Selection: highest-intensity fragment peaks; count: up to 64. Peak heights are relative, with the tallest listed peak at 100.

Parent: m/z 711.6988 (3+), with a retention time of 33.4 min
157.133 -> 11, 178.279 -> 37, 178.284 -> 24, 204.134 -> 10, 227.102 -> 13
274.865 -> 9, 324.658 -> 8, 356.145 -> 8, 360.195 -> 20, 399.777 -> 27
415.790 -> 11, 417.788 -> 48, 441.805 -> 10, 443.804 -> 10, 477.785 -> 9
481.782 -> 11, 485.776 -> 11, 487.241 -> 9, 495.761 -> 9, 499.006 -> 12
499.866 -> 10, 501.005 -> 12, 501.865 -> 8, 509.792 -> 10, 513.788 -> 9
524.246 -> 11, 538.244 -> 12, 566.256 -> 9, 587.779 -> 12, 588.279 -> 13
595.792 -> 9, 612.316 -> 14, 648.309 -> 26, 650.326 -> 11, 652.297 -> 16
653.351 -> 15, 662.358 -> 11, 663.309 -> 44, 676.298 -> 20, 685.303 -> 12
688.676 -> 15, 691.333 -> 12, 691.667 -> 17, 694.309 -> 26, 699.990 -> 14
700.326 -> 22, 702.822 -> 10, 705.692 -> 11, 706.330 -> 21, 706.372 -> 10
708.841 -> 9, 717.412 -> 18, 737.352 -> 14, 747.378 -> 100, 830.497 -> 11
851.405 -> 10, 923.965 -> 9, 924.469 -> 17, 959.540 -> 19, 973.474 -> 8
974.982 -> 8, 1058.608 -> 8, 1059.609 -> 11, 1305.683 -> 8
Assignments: y7 = 717.41, y8 = 830.50, y9 = 959.54, y10 = 1058.61, y18++ = 974.98, y18+++ = 650.33, b5 = 566.26, b10++ = 538.24, b11++ = 587.78, b12++ = 652.30, b13++ = 708.84, b14++ = 737.35, a2 = 157.13, precursor-H2O+++ = 705.69, b11++ isotope = 588.28
Match: AIDHEVEGSHVEIGVELATK - probable
PTMs: none
Error: -0.2 ppm
Protein match: Ribonuclease Y (rny, O31774)
Order not shown by the fragments: A1-I2, D3-E5, V6-H10, V15-K20

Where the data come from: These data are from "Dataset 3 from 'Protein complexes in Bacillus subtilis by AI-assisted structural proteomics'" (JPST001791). Sample source (organism): Bacillus subtilis subsp. subtilis str. 168. Sample conditions: strain: 168; material: cells, soluble proteome; treatment: in-cell crosslinking with DSSO; extract: crosslinked peptides enriched by cation exchange and size exclusion chromatography. Protease: trypsin. MS/MS acquired on Orbitrap Fusion Lumos.